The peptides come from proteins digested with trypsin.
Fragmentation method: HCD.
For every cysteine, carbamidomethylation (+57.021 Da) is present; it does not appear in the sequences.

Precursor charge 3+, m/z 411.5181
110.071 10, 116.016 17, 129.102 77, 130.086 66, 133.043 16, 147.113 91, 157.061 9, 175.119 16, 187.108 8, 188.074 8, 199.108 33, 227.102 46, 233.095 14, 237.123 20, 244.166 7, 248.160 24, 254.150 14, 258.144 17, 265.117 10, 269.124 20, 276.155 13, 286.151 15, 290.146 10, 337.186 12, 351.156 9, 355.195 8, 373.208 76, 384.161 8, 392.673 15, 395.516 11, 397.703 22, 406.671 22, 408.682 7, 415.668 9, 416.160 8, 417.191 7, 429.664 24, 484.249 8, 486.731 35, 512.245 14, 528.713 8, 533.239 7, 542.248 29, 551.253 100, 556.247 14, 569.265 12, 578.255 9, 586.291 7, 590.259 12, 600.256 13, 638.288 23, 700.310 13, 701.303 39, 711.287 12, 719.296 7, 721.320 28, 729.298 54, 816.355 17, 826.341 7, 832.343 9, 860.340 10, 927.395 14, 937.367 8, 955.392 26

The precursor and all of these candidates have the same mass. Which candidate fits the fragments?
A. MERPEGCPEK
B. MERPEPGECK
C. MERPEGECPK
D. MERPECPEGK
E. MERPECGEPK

Result: A, MERPEGCPEK. For the b and y ions, the match counts are 14 for A, 8 for B, 11 for C, 8 for D and 12 for E.

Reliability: 0.99
Peak assignments: 129.102 y1-H2O+, 130.086 y1-NH3+, 133.043 Imm-C(cam), 147.113 y1+, 187.108 y3++, 199.108 internal-PE-CO, 227.102 internal-PE, 233.095 a2+, 258.144 y2-H2O+, 276.155 y2+, 286.151 internal-ER, 355.195 y3-H2O+, 373.208 y3+, 408.682 y7++, 417.191 b3+, 486.731 y8++, 512.245 internal-ERPE, 533.239 y4+, 542.248 y9-H2O++, 551.253 y9++, 590.259 y5+, 700.310 b6+, 719.296 y6+, 816.355 y7+, 832.343 a7+, 860.340 b7+